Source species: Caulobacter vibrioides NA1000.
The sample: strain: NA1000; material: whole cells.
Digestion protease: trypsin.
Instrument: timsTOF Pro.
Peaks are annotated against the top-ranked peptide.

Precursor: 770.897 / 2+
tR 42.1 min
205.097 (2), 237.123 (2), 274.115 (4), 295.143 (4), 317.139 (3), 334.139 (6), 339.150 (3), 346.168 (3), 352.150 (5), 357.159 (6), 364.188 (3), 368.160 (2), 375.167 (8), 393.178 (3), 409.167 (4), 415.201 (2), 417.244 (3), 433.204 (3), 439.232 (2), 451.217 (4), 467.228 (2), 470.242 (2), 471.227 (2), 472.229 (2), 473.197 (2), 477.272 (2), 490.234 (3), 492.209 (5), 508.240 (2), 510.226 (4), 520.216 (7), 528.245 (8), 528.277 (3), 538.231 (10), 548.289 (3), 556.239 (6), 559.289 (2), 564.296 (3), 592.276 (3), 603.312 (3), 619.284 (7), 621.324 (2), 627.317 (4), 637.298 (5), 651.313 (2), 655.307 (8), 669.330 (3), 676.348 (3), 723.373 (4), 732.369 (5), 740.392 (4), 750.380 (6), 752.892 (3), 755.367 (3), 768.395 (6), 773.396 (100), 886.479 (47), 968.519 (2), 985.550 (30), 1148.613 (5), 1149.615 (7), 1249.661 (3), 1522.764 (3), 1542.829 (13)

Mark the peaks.
417.24 y3 | 548.29 y4 | 676.35 y5 | 773.40 y6 | 886.48 y7 | 985.55 y8 | 1148.61 y9 | 1249.66 y10 | 205.10 b2 | 393.18 b4 | 556.24 b5 | 655.31 b6 | 768.40 b7 | 968.52 y8-17 | 274.12 b3-18 | 375.17 b4-18 | 538.23 b5-18 | 637.30 b6-18 | 750.38 b7-18 | 528.25 a5 | 627.32 a6 | 740.39 a7 | 334.14 internal-STY-18 | 352.15 internal-STY | 357.16 internal-PQM | 364.19 internal-TYV | 451.22 internal-STYV | 470.24 internal-LPQM | 477.27 internal-TYVL | 1149.62 y9 isotope

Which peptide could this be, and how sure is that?
GFSTYVLPQMLER (99%)

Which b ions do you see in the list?
b2, b4, b5, b6 and b7.

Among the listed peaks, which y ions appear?
y3, y4, y5, y6, y7, y8, y9 and y10.

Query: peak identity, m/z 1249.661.
The peak at m/z 1249.661 is y10: the last 10 residues (TYVLPQMLER), charge 1+.

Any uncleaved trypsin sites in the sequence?
The peptide contains none.